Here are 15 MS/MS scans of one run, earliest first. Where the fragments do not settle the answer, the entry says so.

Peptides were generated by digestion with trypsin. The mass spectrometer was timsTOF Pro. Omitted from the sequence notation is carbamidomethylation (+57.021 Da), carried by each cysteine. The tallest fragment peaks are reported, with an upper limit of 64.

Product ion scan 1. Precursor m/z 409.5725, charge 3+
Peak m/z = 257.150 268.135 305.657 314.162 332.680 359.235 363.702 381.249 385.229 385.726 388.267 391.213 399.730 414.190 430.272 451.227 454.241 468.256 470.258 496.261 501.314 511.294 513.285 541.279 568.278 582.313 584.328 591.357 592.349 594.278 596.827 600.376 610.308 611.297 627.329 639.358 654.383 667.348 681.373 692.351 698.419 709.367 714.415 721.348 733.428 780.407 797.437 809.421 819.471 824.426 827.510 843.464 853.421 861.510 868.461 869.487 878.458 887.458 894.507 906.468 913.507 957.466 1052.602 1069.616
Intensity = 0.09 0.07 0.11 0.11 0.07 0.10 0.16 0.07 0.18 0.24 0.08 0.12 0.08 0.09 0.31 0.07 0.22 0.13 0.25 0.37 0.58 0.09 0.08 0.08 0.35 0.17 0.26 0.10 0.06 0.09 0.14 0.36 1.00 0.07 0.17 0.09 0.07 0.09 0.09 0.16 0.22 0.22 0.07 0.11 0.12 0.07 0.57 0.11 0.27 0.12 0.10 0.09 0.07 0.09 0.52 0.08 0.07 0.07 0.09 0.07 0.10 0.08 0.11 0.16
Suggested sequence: RRAENVAAALR
Reliability: 99%
Other candidates: n/a
Mods: none | Calculated mass: 1225.7004 Da | Mass error: -3.8 ppm | Explained intensity: 50%
Peak assignments: 257.15 is b4 2+ | 305.66 is b5-NH3 2+ | 314.16 is b5 2+ | 359.24 is y3 | 363.70 is b6 2+ | 430.27 is y4 | 470.26 is b9 2+ | 496.26 is b4-NH3 | 501.31 is y5 | 513.29 is b4 | 600.38 is y6 | 610.31 is b5-NH3 | 627.33 is b5 | 709.37 is b6-NH3 | 714.42 is y7 | 780.41 is b7-NH3 | 797.44 is b7 | 843.46 is y8 | 868.46 is b8 | 1052.60 is b10

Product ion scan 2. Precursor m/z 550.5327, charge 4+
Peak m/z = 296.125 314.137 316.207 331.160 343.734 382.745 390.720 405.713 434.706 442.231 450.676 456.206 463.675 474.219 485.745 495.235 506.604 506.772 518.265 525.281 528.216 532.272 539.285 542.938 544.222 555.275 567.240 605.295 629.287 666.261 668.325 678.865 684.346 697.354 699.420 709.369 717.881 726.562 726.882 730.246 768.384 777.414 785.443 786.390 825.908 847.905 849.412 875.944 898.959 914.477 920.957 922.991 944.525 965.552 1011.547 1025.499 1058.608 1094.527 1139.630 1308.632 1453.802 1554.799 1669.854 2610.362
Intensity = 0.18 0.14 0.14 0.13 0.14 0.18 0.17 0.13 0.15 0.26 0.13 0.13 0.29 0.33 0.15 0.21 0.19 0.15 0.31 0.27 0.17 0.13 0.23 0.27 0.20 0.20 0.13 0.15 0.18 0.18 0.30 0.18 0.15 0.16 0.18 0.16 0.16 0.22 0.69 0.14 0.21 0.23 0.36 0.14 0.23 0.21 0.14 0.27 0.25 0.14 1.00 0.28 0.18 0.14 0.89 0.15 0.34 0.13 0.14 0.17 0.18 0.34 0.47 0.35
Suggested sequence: TASVTADTPSEKPESSKPAAPK
Reliability: 90%
Other candidates: n/a
Mods: none | Calculated mass: 2198.1067 Da | Mass error: -2.3 ppm | Explained intensity: 29%
Peak assignments: 442.23 is b5-H2O | 605.30 is b18 3+ | 717.88 is y14-H2O 2+ | 726.88 is y14 2+ | 777.41 is y15 2+ | 785.44 is y8 | 825.91 is y16-H2O 2+ | 914.48 is y9 | 920.96 is y18 2+ | 1011.55 is y10 | 1139.63 is y11

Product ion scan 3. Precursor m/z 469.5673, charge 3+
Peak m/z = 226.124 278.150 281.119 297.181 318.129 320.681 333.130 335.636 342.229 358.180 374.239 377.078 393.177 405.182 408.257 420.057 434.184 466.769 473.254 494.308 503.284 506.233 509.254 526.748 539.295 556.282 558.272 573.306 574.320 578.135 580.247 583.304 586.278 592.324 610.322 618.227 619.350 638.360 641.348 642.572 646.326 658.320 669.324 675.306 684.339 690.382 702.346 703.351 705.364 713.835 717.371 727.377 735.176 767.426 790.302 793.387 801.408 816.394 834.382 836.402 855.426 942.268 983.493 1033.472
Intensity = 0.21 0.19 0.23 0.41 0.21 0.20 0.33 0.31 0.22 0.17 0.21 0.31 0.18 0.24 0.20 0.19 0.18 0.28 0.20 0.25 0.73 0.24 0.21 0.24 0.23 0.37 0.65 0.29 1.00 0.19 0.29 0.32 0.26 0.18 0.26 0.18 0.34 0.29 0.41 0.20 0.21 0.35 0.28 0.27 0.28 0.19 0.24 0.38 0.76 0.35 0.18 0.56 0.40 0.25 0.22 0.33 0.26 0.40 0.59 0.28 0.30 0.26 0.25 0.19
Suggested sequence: M[+15.9949]KPVTEMAEINK
Reliability: 90%
Other candidates: n/a
Mods: oxidation on M1 | Calculated mass: 1405.6945 Da | Mass error: -10.3 ppm | Explained intensity: 25%
Peak assignments: 278.15 is b5-H2O 2+ | 374.24 is y3 | 503.28 is y4 | 509.25 is y9-NH3 2+ | 556.28 is b5-NH3 | 573.31 is b5 | 574.32 is y5 | 684.34 is b6-H2O | 702.35 is b6 | 705.36 is y6 | 816.39 is y7-H2O | 1033.47 is b9

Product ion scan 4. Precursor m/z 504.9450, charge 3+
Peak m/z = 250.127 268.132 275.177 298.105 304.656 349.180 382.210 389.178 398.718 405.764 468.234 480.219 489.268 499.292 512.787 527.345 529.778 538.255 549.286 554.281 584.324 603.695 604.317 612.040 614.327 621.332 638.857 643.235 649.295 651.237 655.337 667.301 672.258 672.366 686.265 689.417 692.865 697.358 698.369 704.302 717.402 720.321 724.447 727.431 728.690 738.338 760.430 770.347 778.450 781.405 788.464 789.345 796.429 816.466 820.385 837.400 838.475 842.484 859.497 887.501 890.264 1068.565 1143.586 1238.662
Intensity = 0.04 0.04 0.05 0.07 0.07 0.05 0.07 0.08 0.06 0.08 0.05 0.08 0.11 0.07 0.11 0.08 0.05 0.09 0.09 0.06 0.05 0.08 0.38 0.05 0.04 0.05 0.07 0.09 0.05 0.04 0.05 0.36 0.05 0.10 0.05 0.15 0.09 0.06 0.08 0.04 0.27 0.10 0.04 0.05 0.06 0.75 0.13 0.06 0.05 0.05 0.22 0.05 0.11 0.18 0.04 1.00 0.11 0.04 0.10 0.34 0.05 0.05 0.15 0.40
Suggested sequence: YRNIGIVAHVDAGK
Reliability: 90%
Other candidates: n/a
Mods: none | Calculated mass: 1511.8209 Da | Mass error: -5.1 ppm | Explained intensity: 28%
Peak assignments: 304.66 is y6-H2O 2+ | 349.18 is y7 2+ | 398.72 is y8 2+ | 489.27 is y5 | 512.79 is b9 2+ | 604.32 is b5 | 697.36 is y7 | 717.40 is b6 | 796.43 is y8 | 816.47 is b7 | 887.50 is b8 | 1238.66 is b11

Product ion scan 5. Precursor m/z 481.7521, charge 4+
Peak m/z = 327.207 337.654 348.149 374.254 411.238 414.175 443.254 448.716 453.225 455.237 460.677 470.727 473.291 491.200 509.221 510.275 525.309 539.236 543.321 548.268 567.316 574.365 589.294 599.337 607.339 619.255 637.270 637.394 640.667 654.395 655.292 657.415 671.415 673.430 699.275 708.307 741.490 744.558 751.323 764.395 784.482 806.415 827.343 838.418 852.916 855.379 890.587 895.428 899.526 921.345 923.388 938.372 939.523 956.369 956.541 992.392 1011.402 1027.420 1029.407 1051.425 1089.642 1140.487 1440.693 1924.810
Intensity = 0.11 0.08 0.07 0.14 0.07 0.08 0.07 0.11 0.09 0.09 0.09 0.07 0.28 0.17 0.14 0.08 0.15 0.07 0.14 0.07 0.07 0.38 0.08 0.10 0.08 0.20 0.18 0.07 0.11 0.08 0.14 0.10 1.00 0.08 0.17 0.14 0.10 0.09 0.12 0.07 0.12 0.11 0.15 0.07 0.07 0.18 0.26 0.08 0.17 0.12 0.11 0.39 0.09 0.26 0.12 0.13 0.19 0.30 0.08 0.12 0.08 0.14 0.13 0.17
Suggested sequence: LAEGAHNQFGDLPTVARK
Reliability: 90%
Other candidates: n/a
Mods: none | Calculated mass: 1922.9963 Da | Mass error: -8.8 ppm | Explained intensity: 28%
Peak assignments: 327.21 is y6-H2O 2+ | 374.25 is y3 | 411.24 is y11 3+ | 525.31 is int(PTVAR) | 574.37 is y5 | 607.34 is y11-H2O 2+ | 654.40 is y6-NH3 | 671.42 is y6 | 899.53 is y8 | 939.52 is y9-NH3 | 956.54 is y9 | 1140.49 is b11

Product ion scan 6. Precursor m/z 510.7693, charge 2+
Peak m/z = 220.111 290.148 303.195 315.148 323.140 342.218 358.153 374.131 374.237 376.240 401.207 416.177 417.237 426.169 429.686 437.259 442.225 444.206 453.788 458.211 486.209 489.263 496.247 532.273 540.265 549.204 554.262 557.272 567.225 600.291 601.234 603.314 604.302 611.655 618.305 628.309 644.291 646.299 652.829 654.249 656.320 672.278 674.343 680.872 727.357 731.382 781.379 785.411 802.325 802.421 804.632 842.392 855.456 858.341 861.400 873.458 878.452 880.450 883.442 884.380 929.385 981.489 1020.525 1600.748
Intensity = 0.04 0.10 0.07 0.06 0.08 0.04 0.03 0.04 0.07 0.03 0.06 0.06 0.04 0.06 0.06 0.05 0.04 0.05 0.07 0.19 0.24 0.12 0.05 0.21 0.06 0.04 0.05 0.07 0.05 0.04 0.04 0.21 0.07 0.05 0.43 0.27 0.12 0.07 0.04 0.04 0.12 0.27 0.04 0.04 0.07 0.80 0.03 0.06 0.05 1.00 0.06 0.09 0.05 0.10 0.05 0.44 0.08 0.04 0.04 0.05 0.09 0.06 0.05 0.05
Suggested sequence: FAALEDAGVK
Reliability: 99%
Other candidates: n/a
Mods: none | Calculated mass: 1019.5288 Da | Mass error: -4.6 ppm | Explained intensity: 46%
Peak assignments: 290.15 is b3 | 374.24 is y4 | 489.26 is y5 | 532.27 is b5 | 600.29 is y6-H2O | 618.31 is y6 | 731.38 is y7 | 802.42 is y8 | 855.46 is y9-H2O | 873.46 is y9 | 1020.53 is prec

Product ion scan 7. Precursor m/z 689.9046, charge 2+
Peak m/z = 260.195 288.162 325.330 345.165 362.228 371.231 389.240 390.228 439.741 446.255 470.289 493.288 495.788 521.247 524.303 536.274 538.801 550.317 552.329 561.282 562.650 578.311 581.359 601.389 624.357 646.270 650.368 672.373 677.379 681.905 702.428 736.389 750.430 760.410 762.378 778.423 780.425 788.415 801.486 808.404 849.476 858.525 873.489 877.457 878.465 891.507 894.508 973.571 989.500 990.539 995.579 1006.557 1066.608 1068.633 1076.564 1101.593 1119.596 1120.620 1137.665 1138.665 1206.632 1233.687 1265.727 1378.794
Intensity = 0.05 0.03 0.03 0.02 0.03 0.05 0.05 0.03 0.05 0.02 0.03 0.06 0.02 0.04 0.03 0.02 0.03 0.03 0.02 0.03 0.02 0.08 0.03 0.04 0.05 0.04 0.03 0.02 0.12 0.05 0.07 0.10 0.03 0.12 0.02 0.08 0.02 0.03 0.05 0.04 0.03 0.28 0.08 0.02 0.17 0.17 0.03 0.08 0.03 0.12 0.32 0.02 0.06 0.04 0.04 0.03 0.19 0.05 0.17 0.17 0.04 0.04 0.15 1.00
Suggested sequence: LQAAHGVTIVELK
Reliability: 99%
Other candidates: n/a
Mods: none | Calculated mass: 1377.7980 Da | Mass error: -2.4 ppm | Explained intensity: 69%
Peak assignments: 260.20 is y2 | 371.23 is y3-H2O | 389.24 is y3 | 446.26 is b9 2+ | 470.29 is y4-H2O | 495.79 is b10 2+ | 561.28 is b6-NH3 | 578.31 is b6 | 601.39 is y5 | 624.36 is y12-H2O 2+ | 677.38 is b7 | 702.43 is y6 | 760.41 is b8-H2O | 778.42 is b8 | 858.53 is y8 | 873.49 is b9-H2O | 891.51 is b9 | 995.58 is y9 | 1066.61 is y10 | 1101.59 is b11-H2O | 1119.60 is b11 | 1120.62 is y11-NH3 | 1137.67 is y11 | 1138.67 is y11 M+1 | 1265.73 is y12 | 1378.79 is prec

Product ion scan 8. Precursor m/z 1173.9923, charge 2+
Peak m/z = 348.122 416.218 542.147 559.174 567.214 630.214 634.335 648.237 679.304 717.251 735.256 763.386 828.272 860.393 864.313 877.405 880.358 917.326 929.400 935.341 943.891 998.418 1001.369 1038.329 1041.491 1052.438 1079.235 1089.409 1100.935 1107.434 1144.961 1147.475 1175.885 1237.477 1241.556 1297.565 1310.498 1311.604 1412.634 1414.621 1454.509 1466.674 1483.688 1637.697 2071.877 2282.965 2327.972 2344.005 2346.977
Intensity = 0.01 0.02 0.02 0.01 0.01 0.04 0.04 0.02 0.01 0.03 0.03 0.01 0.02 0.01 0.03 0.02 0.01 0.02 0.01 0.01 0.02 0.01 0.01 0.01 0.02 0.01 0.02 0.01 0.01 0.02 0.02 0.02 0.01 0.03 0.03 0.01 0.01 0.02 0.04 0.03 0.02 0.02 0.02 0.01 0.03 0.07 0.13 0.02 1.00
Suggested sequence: EM[+15.9949]ANDASEATAEAYNETVEGTK
Reliability: 90%
Other candidates: n/a
Mods: oxidation on M2 | Calculated mass: 2345.9805 Da | Mass error: -4.5 ppm | Explained intensity: 69%
Peak assignments: 348.12 is b3 | 416.22 is y4-H2O | 559.17 is b5-H2O | 630.21 is b6-H2O | 634.34 is y6 | 648.24 is b6 | 717.25 is b7-H2O | 735.26 is b7 | 763.39 is y7 | 860.39 is y8-NH3 | 864.31 is b8 | 877.41 is y17-NH3 2+ | 917.33 is b9-H2O | 935.34 is b9 | 1089.41 is b11-H2O | 1107.43 is b11 | 1311.60 is y12 | 1412.63 is y13 | 1466.67 is y14-NH3 | 1483.69 is y14 | 2346.98 is prec

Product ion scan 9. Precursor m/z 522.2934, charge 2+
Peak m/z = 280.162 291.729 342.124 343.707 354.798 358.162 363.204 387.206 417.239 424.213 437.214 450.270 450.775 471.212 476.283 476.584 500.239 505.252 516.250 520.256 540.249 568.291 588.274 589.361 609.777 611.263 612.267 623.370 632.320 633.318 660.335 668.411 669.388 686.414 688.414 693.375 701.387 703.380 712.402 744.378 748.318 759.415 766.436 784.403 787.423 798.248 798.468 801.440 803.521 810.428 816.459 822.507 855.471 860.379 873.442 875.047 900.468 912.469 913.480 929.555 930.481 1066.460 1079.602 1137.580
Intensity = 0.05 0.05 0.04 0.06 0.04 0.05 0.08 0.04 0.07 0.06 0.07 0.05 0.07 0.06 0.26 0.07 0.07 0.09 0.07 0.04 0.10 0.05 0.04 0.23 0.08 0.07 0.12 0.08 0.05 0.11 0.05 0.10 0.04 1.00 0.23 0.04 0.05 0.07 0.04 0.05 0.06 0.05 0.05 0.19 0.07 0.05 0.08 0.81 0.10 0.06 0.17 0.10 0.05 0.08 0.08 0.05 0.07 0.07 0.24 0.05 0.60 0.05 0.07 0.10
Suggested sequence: LEDPLLTSR
Reliability: 99%
Other candidates: n/a
Mods: none | Calculated mass: 1042.5659 Da | Mass error: +6.1 ppm | Explained intensity: 49%
Peak assignments: 342.12 is int(EDP) | 343.71 is y6 2+ | 358.16 is b3 | 363.20 is y3 | 476.28 is y4 | 568.29 is b5 | 589.36 is y5 | 668.41 is y6-H2O | 669.39 is y6-NH3 | 686.41 is y6 | 784.40 is y7-NH3 | 801.44 is y7 | 912.47 is y8-H2O | 930.48 is y8

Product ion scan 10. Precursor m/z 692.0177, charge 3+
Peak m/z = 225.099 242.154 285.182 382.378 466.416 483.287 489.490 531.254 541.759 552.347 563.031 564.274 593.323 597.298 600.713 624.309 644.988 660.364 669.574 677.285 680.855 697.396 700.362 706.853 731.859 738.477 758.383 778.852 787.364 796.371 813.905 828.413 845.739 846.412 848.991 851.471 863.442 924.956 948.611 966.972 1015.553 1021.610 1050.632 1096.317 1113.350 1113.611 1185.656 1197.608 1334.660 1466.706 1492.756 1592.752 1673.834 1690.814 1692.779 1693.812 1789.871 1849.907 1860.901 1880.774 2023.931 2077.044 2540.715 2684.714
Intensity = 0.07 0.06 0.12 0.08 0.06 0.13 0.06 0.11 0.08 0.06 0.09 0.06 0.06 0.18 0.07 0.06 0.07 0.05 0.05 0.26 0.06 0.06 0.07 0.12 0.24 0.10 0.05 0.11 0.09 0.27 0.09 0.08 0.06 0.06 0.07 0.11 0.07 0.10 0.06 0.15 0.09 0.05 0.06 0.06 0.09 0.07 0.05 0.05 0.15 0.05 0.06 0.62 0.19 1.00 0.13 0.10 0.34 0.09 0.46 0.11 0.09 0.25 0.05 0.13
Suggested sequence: AAAAVVEQIRAM[+15.9949]AVPCADSK
Reliability: 90%
Other candidates: n/a
Mods: oxidation on M12 | Calculated mass: 2073.0347 Da | Mass error: -1.6 ppm | Explained intensity: 37%
Peak assignments: 483.29 is b6 | 677.29 is y6 | 731.86 is y13 2+ | 787.36 is y14-H2O 2+ | 796.37 is y14 2+ | 863.44 is b17 2+ | 1334.66 is y12 | 1690.81 is y15 | 1789.87 is y16 | 1860.90 is y17

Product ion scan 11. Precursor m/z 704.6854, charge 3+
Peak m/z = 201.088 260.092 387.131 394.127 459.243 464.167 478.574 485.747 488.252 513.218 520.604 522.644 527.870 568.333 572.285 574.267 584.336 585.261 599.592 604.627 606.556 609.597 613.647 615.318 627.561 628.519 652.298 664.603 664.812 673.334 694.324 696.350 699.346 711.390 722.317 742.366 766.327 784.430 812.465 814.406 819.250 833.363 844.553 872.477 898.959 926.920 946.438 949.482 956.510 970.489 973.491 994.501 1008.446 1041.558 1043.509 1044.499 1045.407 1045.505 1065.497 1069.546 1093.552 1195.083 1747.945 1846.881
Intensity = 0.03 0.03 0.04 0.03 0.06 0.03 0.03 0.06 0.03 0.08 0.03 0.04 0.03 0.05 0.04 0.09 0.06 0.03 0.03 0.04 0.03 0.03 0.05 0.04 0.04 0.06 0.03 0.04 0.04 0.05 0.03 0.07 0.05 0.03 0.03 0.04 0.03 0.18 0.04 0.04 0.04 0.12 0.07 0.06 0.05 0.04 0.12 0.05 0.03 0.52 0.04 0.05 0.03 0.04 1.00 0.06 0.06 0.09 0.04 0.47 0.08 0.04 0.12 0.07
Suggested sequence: AVRETLNADVPLCVDHFR
Reliability: 90%
Other candidates: n/a
Mods: only the fixed ones | Calculated mass: 2111.0582 Da | Mass error: -11.3 ppm | Explained intensity: 55%
Peak assignments: 459.24 is y3 | 485.75 is b9 2+ | 574.27 is y4 | 585.26 is int(PLCVD) | 664.81 is y11 2+ | 673.33 is y5 | 722.32 is int(PLCVDH) | 784.43 is b7 | 833.36 is y6 | 946.44 is y7 | 970.49 is b9 | 1041.56 is a10 | 1043.51 is y8 | 1069.55 is b10

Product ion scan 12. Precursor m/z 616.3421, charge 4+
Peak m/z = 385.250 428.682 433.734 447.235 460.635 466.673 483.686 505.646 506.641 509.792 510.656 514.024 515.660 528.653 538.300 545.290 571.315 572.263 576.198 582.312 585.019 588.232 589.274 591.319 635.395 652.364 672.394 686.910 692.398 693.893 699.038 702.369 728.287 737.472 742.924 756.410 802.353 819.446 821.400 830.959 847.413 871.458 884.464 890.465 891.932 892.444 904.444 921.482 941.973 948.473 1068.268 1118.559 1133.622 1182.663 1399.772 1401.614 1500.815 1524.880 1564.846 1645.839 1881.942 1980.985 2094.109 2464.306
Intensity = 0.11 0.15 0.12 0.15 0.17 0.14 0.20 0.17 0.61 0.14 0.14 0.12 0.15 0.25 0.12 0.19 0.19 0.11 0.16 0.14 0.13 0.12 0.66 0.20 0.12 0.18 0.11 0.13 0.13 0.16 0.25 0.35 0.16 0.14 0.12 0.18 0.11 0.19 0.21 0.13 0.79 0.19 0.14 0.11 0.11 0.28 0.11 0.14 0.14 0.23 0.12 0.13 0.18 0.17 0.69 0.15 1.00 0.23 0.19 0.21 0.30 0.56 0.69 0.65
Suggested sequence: TPAVLVVHENRGLNPYIEDVAR
Reliability: 90%
Other candidates: n/a
Mods: none | Calculated mass: 2461.3078 Da | Mass error: +12.8 ppm | Explained intensity: 29%
Peak assignments: 572.26 is y5-NH3 | 693.89 is b13 2+ | 702.37 is y6 | 847.41 is y7-H2O | 891.93 is y15 2+ | 1500.82 is b14 | 1645.84 is y14 | 1881.94 is y16 | 1980.99 is y17 | 2094.11 is y18

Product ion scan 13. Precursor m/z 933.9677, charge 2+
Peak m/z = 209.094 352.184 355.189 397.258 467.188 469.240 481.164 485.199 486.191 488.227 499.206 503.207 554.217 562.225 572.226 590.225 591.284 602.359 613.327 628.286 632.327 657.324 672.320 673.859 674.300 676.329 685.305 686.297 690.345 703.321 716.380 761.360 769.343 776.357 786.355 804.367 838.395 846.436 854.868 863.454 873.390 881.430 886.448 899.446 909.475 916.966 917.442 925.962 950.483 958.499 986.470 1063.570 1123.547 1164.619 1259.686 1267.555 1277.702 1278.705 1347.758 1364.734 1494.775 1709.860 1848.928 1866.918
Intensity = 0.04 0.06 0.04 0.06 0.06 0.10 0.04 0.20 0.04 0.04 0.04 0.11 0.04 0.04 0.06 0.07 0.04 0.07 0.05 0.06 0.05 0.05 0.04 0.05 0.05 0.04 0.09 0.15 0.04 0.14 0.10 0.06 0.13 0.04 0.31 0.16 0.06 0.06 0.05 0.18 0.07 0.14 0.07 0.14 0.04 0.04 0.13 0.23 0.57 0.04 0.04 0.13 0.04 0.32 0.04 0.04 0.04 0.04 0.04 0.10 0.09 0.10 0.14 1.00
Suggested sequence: TGQSESITISFDQVLNK
Reliability: 90%
Other candidates: n/a
Mods: none | Calculated mass: 1865.9371 Da | Mass error: -8.7 ppm | Explained intensity: 61%
Peak assignments: 485.20 is b5-H2O | 503.21 is b5 | 572.23 is b6-H2O | 673.86 is y12-H2O 2+ | 685.31 is b7-H2O | 686.30 is b7-NH3 | 703.32 is b7 | 716.38 is y6 | 786.36 is b8-H2O | 804.37 is b8 | 846.44 is y7-NH3 | 863.45 is y7 | 899.45 is b9-H2O | 917.44 is b9 | 950.48 is y8 | 986.47 is b10-H2O | 1063.57 is y9 | 1164.62 is y10 | 1259.69 is y11-H2O | 1277.70 is y11 | 1278.71 is y11 M+1 | 1364.73 is y12 | 1866.92 is prec

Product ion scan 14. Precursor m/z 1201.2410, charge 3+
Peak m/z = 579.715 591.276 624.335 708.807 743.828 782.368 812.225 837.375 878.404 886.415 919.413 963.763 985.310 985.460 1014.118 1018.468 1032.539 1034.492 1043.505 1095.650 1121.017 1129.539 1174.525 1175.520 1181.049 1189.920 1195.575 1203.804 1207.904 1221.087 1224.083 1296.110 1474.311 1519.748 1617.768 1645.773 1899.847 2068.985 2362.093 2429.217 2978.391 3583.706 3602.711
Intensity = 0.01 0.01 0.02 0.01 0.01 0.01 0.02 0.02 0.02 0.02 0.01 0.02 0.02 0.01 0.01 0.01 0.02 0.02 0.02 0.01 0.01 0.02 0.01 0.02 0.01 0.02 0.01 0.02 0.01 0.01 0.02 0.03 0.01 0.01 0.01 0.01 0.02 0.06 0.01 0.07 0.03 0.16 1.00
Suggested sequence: GDFRNNVNEQPGSASVVQSVSTSLNGLGYSGIGYK
Reliability: 60%
Other candidates: n/a
Peak assignments: 624.34 is y6 | 743.83 is b14 2+ | 886.42 is b17 2+ | 985.46 is b19-NH3 2+ | 1034.49 is b20-H2O 2+ | 1043.51 is b20 2+ | 1174.53 is b10 | 1175.52 is b10 M+1 | 1181.05 is b23 2+ | 1195.58 is prec-NH3 3+ | 1899.85 is b18 | 2068.99 is b20-NH3 | 2978.39 is b29

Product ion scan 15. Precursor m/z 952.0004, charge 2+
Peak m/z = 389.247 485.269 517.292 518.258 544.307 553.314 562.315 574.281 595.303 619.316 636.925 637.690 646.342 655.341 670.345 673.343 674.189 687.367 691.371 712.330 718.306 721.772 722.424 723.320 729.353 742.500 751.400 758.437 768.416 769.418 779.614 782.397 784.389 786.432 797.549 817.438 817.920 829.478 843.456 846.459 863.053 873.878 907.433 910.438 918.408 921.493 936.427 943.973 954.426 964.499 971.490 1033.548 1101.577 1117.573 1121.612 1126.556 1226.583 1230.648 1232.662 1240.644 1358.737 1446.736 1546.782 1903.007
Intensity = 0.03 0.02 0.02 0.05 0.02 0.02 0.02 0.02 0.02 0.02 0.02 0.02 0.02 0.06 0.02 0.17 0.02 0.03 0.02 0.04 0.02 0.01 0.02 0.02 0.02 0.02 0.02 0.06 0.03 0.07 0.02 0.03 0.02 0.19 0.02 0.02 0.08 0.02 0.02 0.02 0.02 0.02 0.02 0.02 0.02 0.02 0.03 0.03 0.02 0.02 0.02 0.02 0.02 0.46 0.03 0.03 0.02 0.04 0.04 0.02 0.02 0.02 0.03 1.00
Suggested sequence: LGVSTSQIPGGEIFGALEK
Reliability: 90%
Other candidates: n/a
Mods: none | Calculated mass: 1902.0098 Da | Mass error: -12.4 ppm | Explained intensity: 67%
Peak assignments: 389.25 is y3 | 517.29 is y5 | 646.34 is y6-H2O | 655.34 is b7-H2O | 673.34 is b7 | 758.44 is a8 | 768.42 is b8-H2O | 769.42 is b8-NH3 | 786.43 is b8 | 817.44 is y16 2+ | 1117.57 is y11 | 1126.56 is b12 | 1230.65 is y12 | 1358.74 is y13 | 1546.78 is y15 | 1903.01 is prec